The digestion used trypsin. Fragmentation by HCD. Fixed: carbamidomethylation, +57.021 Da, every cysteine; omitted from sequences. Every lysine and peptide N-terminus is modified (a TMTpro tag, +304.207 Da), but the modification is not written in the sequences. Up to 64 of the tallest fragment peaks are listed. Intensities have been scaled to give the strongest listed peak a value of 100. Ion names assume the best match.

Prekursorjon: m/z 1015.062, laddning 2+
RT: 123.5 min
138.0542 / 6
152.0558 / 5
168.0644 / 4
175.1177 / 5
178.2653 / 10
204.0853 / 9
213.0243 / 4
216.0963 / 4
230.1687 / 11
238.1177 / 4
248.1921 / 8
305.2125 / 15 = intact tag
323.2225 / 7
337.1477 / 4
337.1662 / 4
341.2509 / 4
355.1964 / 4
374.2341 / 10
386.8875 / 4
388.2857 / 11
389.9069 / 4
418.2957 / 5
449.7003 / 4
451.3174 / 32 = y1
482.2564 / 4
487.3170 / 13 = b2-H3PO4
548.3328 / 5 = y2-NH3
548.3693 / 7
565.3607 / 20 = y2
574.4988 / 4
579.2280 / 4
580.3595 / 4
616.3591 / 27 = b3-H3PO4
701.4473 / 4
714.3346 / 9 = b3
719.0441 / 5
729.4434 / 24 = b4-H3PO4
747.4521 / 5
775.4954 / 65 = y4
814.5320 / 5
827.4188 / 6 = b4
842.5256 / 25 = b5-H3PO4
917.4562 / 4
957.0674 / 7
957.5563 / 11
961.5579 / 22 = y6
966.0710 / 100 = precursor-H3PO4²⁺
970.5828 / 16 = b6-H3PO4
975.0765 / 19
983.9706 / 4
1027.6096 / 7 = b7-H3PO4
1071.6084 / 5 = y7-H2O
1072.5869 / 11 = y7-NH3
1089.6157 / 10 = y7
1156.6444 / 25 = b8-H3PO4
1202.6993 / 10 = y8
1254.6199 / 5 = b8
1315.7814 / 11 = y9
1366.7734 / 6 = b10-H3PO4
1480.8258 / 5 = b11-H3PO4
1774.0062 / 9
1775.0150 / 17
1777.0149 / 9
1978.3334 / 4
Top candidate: S[Phospho]LELIQGEPLNK
Certainty: 0.99
Could also be: nothing close
PTMs: phosphorylation on S1
Formula: C75[13C]14H152N17[15N]4O29P
Calculated monoisotopic mass: 2028.1154 Da
Share of listed intensity explained: 65%
Bonds covered: 7 of 11
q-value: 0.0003
Neutral mass: 2028.109 Da
Residues whose order the peaks leave open: S1-E3, G7-E8, P9-L10